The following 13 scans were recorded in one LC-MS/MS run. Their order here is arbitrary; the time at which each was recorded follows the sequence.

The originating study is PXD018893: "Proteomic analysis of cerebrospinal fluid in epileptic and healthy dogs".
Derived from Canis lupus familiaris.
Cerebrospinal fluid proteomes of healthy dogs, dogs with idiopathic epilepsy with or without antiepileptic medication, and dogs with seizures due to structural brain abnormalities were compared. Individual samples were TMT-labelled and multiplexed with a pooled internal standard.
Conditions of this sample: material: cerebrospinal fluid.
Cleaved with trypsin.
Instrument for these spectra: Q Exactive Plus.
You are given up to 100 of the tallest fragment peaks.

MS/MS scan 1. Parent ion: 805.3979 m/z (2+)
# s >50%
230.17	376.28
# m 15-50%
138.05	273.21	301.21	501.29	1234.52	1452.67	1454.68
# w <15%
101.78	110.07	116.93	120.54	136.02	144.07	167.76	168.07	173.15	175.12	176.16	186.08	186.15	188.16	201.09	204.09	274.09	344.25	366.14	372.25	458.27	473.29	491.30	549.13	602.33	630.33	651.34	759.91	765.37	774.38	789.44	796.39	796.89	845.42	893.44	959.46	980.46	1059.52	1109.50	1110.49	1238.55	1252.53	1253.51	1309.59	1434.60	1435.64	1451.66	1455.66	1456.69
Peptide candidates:
#1 (tmt)-AAEESGANC(cam)DK(tmt): 99%
Marked peaks: 376.28: y1; 491.30: y2; 651.34: y3; 765.37: y4; 893.44: y6; 980.46: y7; 1109.50: y8; 1238.55: y9; 1309.59: y10; 301.21: b1; 372.25: b2; 501.29: b3; 630.33: b4; 774.38: b6; 845.42: b7; 959.46: b8; 1234.52: b10; 273.21: a1; 344.25: a2; 473.29: a3; 602.33: a4; 796.39: precursor-H2O(2+); 796.89: precursor-NH3(2+); 201.09: internal AE; 230.17: cleaved tag
Eluted at 45.5 min

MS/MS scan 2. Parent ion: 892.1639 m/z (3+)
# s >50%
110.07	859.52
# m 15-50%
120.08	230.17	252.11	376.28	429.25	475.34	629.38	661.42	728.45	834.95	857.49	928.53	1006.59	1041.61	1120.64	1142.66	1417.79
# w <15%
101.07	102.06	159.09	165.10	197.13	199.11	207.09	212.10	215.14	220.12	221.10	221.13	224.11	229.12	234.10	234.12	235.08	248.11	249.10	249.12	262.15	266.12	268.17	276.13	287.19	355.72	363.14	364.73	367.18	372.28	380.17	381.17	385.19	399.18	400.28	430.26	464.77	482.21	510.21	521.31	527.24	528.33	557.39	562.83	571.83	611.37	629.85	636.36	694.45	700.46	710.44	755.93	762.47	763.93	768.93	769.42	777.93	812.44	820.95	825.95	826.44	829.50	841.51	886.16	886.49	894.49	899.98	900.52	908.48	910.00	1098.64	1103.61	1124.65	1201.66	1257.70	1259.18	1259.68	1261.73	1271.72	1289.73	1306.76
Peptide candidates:
#1 (tmt)-GLQTVEALTFQHNFPTWVK(tmt): 99%
Marked peaks: 376.28: y1; 475.34: y2; 661.42: y3; 762.47: y4; 859.52: y5; 430.26: y5(2+); 1006.59: y6; 1120.64: y7; 1257.70: y8; 287.19: b1; 400.28: b2; 528.33: b3; 629.38: b4; 728.45: b5; 857.49: b6; 928.53: b7; 1041.61: b8; 1142.66: b9; 1289.73: b10; 1417.79: b11; 777.93: b12(2+); 834.95: b13(2+); 908.48: b14(2+); 841.51: y5-H2O; 1103.61: y7-NH3; 611.37: b4-H2O; 710.44: b5-H2O; 1124.65: b9-H2O; 1271.72: b10-H2O; 768.93: b12-H2O(2+); 769.42: b12-NH3(2+); 825.95: b13-H2O(2+); 826.44: b13-NH3(2+); 899.98: b14-NH3(2+); 372.28: a2; 829.50: a6; 1261.73: a10; 886.16: precursor-H2O(3+); 886.49: precursor-NH3(3+); 197.13: internal LT-H2O; 199.11: internal PT; 215.14: internal LT; 221.13: internal TF-CO; 224.11: internal HN-CO; 229.12: internal VE; 249.12: internal TF; 252.11: internal HN; 266.12: internal QH; 276.13: internal FQ; 367.18: internal PTW-H2O; 380.17: internal QHN; 385.19: internal PTW; 399.18: internal HNF; 527.24: internal FQHN; 101.07: imm. Q; 102.06: imm. E; 110.07: imm. H; 120.08: imm. F; 159.09: imm. W; 230.17: cleaved tag
Eluted at 107.5 min

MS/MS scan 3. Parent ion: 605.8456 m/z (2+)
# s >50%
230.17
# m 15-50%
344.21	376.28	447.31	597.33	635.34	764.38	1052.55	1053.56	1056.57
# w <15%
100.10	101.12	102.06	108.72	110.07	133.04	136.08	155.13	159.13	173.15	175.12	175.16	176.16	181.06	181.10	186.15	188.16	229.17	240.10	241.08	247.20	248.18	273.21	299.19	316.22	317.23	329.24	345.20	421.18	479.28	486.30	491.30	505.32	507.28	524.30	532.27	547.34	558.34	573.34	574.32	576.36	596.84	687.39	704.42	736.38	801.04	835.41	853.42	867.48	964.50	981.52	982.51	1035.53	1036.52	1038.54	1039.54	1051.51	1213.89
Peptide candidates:
#1 (tmt)-GGYQEAK(tmt): 95%
Marked peaks: 376.28: y1; 447.31: y2; 576.36: y3; 704.42: y4; 867.48: y5; 344.21: b2; 507.28: b3; 635.34: b4; 764.38: b5; 835.41: b6; 558.34: y3-H2O; 687.39: y4-NH3; 316.22: a2; 479.28: a3; 736.38: a5; 596.84: precursor-H2O(2+); 597.33: precursor-NH3(2+); 102.06: imm. E; 136.08: imm. Y; 230.17: cleaved tag
Eluted at 51.0 min

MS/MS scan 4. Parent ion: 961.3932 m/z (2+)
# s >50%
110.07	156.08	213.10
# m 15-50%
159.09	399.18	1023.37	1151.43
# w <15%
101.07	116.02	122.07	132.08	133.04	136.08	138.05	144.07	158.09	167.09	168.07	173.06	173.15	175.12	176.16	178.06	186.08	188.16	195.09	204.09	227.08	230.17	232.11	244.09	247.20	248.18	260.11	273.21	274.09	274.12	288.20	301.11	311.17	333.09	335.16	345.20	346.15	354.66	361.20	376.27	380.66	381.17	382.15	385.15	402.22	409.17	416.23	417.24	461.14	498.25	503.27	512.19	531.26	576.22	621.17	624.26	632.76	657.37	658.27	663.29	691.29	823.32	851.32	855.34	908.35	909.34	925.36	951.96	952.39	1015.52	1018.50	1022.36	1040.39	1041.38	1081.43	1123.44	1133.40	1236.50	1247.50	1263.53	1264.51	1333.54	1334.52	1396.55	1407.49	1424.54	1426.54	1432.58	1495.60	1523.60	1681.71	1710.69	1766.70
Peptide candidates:
#1 (tmt)-DGEC(cam)C(cam)GDQLC(cam)VWGH: 99%
Marked peaks: 156.08: y1; 213.10: y2; 399.18: y3; 498.25: y4; 658.27: y5; 345.20: b1; 402.22: b2; 531.26: b3; 691.29: b4; 851.32: b5; 908.35: b6; 1023.37: b7; 1151.43: b8; 1264.51: b9; 1424.54: b10; 1523.60: b11; 1766.70: b13; 195.09: y2-H2O; 381.17: y3-H2O; 503.27: a3; 823.32: a5; 1123.44: a8; 1396.55: a10; 952.39: precursor-H2O(2+); 173.06: internal GD; 232.11: internal C(cam)V-CO; 244.09: internal DQ; 260.11: internal C(cam)V; 274.12: internal LC(cam); 301.11: internal GDQ; 333.09: internal C(cam)GD; 461.14: internal C(cam)GDQ; 101.07: imm. Q; 110.07: imm. H; 133.04: imm. C(cam); 159.09: imm. W; 230.17: cleaved tag
Eluted at 81.0 min

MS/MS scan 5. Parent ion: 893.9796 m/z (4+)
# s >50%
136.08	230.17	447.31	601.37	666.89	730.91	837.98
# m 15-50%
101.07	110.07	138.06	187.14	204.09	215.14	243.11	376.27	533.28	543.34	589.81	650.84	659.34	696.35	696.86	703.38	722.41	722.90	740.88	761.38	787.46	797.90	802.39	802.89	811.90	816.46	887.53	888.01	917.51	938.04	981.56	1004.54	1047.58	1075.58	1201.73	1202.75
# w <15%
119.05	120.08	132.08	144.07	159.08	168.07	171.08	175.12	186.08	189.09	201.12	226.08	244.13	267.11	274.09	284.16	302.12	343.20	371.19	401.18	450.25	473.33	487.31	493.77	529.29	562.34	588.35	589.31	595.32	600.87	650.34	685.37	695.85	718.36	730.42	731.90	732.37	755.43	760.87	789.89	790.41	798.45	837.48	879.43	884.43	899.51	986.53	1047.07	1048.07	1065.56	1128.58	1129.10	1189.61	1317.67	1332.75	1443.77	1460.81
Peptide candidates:
#1 EK(tmt)TDLTSANQYMSTVTIQMPANK(tmt)DAK(tmt): 99%
Marked peaks: 376.27: y1; 447.31: y2; 562.34: y3; 1201.73: y7; 601.37: y7(2+); 1332.75: y8; 666.89: y8(2+); 1460.81: y9; 730.91: y9(2+); 787.46: y10(2+); 837.98: y11(2+); 887.53: y12(2+); 938.04: y13(2+); 981.56: y14(2+); 1047.07: y15(2+); 487.31: b2; 588.35: b3; 703.38: b4; 816.46: b5; 917.51: b6; 1004.54: b7; 1075.58: b8; 1189.61: b9; 595.32: b9(2+); 1317.67: b10; 659.34: b10(2+); 740.88: b11(2+); 722.41: y9-NH3(2+); 685.37: b4-H2O; 798.45: b5-H2O; 899.51: b6-H2O; 450.25: b6-H2O(2+); 986.53: b7-H2O; 493.77: b7-H2O(2+); 529.29: b8-H2O(2+); 650.34: b10-H2O(2+); 650.84: b10-NH3(2+); 732.37: b11-NH3(2+); 1047.58: a8; 159.08: internal SA; 171.08: internal TS-H2O; 187.14: internal LT-CO; 189.09: internal TS; 201.12: internal TV; 215.14: internal LT; 243.11: internal NQ; 343.20: internal TIQ; 755.43: internal PANK(tmt)D; 101.07: imm. Q; 136.08: imm. Y; 230.17: cleaved tag
Eluted at 85.3 min

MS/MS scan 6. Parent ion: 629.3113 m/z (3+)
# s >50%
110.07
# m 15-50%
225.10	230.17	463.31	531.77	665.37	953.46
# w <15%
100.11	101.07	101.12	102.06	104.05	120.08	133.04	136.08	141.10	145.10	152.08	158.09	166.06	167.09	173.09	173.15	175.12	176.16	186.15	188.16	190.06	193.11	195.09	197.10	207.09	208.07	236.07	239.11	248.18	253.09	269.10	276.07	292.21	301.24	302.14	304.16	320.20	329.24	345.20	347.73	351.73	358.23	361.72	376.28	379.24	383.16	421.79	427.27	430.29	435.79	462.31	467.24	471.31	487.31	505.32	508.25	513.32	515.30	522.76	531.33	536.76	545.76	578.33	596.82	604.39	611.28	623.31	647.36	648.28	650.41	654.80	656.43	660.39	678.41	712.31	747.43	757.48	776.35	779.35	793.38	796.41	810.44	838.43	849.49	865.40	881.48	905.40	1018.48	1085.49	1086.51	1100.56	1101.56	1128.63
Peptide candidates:
#1 (tmt)-VTTFC(cam)DHMSN(deam)SK(tmt): 99%
Marked peaks: 376.28: y1; 463.31: y2; 578.33: y3; 665.37: y4; 796.41: y5; 467.24: y6(2+); 779.35: y11(2+); 329.24: b1; 430.29: b2; 531.33: b3; 678.41: b4; 838.43: b5; 953.46: b6; 545.76: b7(2+); 611.28: b8(2+); 654.80: b9(2+); 712.31: b10(2+); 647.36: y4-H2O; 513.32: b3-H2O; 660.39: b4-H2O; 536.76: b7-H2O(2+); 301.24: a1; 650.41: a4; 810.44: a5; 623.31: precursor-H2O(3+); 225.10: internal DH-CO; 253.09: internal DH; 269.10: internal HM; 276.07: internal C(cam)D; 104.05: imm. M; 110.07: imm. H; 120.08: imm. F; 133.04: imm. C(cam); 230.17: cleaved tag
Eluted at 68.1 min

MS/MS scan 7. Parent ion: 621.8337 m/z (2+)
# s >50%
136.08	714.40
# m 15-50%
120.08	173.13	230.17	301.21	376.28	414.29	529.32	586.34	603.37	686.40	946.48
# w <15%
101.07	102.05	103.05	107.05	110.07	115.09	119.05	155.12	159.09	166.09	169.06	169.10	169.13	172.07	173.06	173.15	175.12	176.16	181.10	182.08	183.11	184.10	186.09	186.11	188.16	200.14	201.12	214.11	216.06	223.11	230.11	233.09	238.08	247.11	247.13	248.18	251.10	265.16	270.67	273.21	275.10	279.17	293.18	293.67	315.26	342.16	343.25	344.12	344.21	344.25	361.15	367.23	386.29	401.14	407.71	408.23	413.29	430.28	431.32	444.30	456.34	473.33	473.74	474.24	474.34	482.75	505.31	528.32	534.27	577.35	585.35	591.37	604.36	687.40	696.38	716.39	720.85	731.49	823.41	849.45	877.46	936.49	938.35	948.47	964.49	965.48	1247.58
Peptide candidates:
#1 (tmt)-AIDGQYSLF: 99%
Marked peaks: 166.09: y1; 279.17: y2; 301.21: b1; 414.29: b2; 529.32: b3; 586.34: b4; 714.40: b5; 877.46: b6; 964.49: b7; 696.38: b5-H2O; 946.48: b7-H2O; 273.21: a1; 386.29: a2; 686.40: a5; 173.06: internal DG; 173.13: internal SL-CO; 183.11: internal SL-H2O; 186.09: internal GQ; 201.12: internal SL; 223.11: internal YS-CO; 233.09: internal YS-H2O; 251.10: internal YS; 101.07: imm. Q; 120.08: imm. F; 136.08: imm. Y; 230.17: cleaved tag
Eluted at 107.8 min

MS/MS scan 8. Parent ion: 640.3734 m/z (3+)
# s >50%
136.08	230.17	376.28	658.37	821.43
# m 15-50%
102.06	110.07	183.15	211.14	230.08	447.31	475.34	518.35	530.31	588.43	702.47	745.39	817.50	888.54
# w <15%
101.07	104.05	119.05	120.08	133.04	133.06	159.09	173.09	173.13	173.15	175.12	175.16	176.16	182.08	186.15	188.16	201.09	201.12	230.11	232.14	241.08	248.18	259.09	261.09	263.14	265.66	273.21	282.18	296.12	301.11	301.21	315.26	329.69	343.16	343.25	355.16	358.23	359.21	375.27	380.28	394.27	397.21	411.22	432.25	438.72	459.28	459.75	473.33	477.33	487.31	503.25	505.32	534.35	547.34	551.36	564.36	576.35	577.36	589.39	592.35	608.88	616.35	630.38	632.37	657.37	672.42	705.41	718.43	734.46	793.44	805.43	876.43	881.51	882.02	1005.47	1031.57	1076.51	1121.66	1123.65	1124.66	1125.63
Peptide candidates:
#1 (tmt)-QTAQYPLAN(deam)NLVK(tmt): 95%
Marked peaks: 376.28: y1; 475.34: y2; 588.43: y3; 702.47: y4; 817.50: y5; 888.54: y6; 358.23: b1; 459.28: b2; 530.31: b3; 658.37: b4; 821.43: b5; 1031.57: b7; 630.38: a4; 793.44: a5; 282.18: internal PLA; 301.11: internal AN(deam)N; 343.16: internal N(deam)NL; 397.21: internal PLAN(deam); 101.07: imm. Q; 136.08: imm. Y; 230.17: cleaved tag
Eluted at 81.9 min

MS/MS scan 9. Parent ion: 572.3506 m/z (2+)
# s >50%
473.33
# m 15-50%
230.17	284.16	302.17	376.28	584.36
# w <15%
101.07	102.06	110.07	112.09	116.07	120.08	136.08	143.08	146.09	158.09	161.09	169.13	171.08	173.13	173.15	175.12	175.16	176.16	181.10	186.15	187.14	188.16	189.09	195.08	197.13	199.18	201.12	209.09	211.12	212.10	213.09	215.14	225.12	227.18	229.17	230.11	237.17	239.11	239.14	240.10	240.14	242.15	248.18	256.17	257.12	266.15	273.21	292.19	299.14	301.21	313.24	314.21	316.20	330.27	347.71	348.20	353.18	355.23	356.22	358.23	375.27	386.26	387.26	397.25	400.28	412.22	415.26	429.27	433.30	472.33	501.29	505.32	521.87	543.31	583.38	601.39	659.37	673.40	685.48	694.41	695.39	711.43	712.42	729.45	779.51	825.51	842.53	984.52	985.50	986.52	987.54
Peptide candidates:
#1 TSLLQQPK(tmt): 99%
Marked peaks: 376.28: y1; 473.33: y2; 601.39: y3; 729.45: y4; 842.53: y5; 189.09: b2; 302.17: b3; 415.26: b4; 543.31: b5; 583.38: y3-H2O; 584.36: y3-NH3; 712.42: y4-NH3; 825.51: y5-NH3; 171.08: b2-H2O; 284.16: b3-H2O; 397.25: b4-H2O; 161.09: a2; 387.26: a4; 173.13: internal SL-CO; 199.18: internal LL-CO; 201.12: internal SL; 227.18: internal LL; 242.15: internal LQ; 257.12: internal QQ; 314.21: internal SLL; 355.23: internal LLQ; 101.07: imm. Q; 230.17: cleaved tag
Eluted at 59.9 min

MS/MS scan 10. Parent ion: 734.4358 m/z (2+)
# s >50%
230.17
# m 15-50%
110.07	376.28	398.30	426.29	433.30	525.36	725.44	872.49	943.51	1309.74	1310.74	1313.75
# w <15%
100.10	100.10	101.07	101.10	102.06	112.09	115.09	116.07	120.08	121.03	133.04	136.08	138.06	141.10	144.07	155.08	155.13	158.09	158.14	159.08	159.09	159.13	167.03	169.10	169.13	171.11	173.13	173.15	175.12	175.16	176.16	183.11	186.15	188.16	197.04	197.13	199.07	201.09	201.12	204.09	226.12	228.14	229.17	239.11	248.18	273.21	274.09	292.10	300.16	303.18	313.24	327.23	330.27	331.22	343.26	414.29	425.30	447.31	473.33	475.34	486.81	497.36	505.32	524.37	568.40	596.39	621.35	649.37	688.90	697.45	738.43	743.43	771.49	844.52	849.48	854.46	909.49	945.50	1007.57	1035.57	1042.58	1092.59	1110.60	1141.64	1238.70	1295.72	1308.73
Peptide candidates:
#1 (tmt)-PVVAEFYGK(tmt): 99%
Marked peaks: 376.28: y1; 433.30: y2; 743.43: y4; 943.51: y6; 1042.58: y7; 1141.64: y8; 327.23: b1; 426.29: b2; 525.36: b3; 725.44: b5; 1035.57: b7; 1092.59: b8; 854.46: y5-H2O; 398.30: a2; 497.36: a3; 697.45: a5; 1007.57: a7; 300.16: internal VAE; 102.06: imm. E; 120.08: imm. F; 136.08: imm. Y; 230.17: cleaved tag
Eluted at 87.9 min

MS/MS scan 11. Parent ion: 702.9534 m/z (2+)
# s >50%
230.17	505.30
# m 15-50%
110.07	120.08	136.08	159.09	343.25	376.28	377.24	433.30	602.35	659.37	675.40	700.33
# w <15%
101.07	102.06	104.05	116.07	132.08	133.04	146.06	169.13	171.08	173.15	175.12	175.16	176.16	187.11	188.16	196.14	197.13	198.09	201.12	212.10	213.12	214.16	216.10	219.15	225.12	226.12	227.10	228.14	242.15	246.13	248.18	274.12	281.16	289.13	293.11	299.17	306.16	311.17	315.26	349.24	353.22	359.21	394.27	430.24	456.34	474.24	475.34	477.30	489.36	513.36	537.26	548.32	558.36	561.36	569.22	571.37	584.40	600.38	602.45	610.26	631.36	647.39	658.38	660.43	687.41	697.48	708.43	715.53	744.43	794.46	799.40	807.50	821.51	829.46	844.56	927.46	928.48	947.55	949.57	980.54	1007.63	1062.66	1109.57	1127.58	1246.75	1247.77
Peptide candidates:
#1 (tmt)-ILQLFQGK(tmt): 99%
Marked peaks: 376.28: y1; 433.30: y2; 561.36: y3; 708.43: y4; 821.51: y5; 949.57: y6; 1062.66: y7; 343.25: b1; 456.34: b2; 584.40: b3; 697.48: b4; 844.56: b5; 315.26: a1; 101.07: imm. Q; 120.08: imm. F; 230.17: cleaved tag
Eluted at 104.0 min

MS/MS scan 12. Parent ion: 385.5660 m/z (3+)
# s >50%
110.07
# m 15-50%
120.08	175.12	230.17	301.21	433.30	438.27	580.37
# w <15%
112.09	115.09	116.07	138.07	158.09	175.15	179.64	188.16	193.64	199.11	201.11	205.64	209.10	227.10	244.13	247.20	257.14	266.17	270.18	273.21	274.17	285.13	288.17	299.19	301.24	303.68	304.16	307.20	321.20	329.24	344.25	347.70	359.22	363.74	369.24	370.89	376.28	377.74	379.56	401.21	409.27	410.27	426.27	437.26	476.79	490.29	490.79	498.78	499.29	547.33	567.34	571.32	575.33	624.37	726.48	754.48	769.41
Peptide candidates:
#1 (tmt)-RPTGIPER: 99%
Marked peaks: 175.12: y1; 304.16: y2; 401.21: y3; 201.11: y3(2+); 571.32: y5; 769.41: y7; 193.64: b1(2+); 321.20: b4(2+); 754.48: b5; 377.74: b5(2+); 426.27: b6(2+); 490.79: b7(2+); 158.09: y1-NH3; 567.34: b3-NH3; 624.37: b4-NH3; 726.48: a5; 379.56: precursor-H2O(3+); 112.09: imm. R-NH3; 230.17: cleaved tag
Eluted at 44.7 min

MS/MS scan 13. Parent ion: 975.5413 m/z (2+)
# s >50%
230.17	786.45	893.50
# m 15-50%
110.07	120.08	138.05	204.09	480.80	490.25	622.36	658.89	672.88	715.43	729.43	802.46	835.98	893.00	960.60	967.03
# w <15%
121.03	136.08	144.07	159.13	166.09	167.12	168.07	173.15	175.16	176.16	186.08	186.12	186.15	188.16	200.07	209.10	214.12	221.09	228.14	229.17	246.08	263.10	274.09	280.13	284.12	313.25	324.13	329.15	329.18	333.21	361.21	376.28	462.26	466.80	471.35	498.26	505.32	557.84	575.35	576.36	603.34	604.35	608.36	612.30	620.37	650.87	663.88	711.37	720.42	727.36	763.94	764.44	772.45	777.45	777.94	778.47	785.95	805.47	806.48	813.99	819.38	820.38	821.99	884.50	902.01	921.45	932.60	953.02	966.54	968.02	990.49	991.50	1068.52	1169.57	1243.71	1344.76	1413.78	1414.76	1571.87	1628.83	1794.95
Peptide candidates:
#1 (tmt)-MELK(tmt)PGETLNVNF: 99%
Marked peaks: 166.09: y1; 280.13: y2; 990.49: y9; 361.21: b1; 490.25: b2; 603.34: b3; 960.60: b4; 557.84: b6(2+); 1243.71: b7; 622.36: b7(2+); 1344.76: b8; 672.88: b8(2+); 729.43: b9(2+); 786.45: b10(2+); 835.98: b11(2+); 893.00: b12(2+); 263.10: y2-NH3; 819.38: y7-NH3; 663.88: b8-H2O(2+); 720.42: b9-H2O(2+); 884.50: b12-NH3(2+); 333.21: a1; 462.26: a2; 575.35: a3; 932.60: a4; 966.54: precursor-H2O(2+); 967.03: precursor-NH3(2+); 186.12: internal NV-CO; 214.12: internal NV; 228.14: internal LN; 284.12: internal PGE; 329.18: internal TLN; 471.35: internal LK(tmt); 498.26: internal PGETL; 612.30: internal PGETLN; 120.08: imm. F; 230.17: cleaved tag; 893.50: b12(2+) iso1
Eluted at 98.9 min